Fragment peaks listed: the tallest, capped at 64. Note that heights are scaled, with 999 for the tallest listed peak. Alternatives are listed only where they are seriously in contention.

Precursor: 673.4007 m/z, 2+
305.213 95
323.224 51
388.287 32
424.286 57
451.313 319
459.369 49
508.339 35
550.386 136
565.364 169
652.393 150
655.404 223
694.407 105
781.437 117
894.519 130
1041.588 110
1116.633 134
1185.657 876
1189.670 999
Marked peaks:
| m/z | ion |
|---|---|
| 305.213 | whole tag |
| 424.286 | a1 |
| 451.313 | y1 |
| 508.339 | y2 |
| 565.364 | b2 |
| 652.393 | y4 |
| 694.407 | b3 |
| 781.437 | b4 |
| 894.519 | y6 |
Putative peptide: [+304.2071]-FLESGGK[+304.2071]
Certainty: near certain, 99%
Molecular formula: C49[13C]14H102N10[15N]4O17
Calculated mass: 1344.7898 Da
Precursor mass error: -2.2 ppm
Share of listed intensity explained: 31%
Bonds covered: 6 of 6
Protein: PTB domain-containing engulfment adapter protein 1 (GULP1, Q9UBP9)
Protein positions: 152-158
Taxon: Homo sapiens
Precursor neutral mass: 1344.787 Da

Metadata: Species of origin: Homo sapiens. Sample details: run type: fraction series; extract: whole proteome (no phospho-enrichment); tmt channels: vehicle (DMSO) or ALK inhibitor (AL1), monoculture or coculture with fibroblasts, 4 replicates each; fraction: 19. The protease here was trypsin. The mass spectrometer was Q Exactive.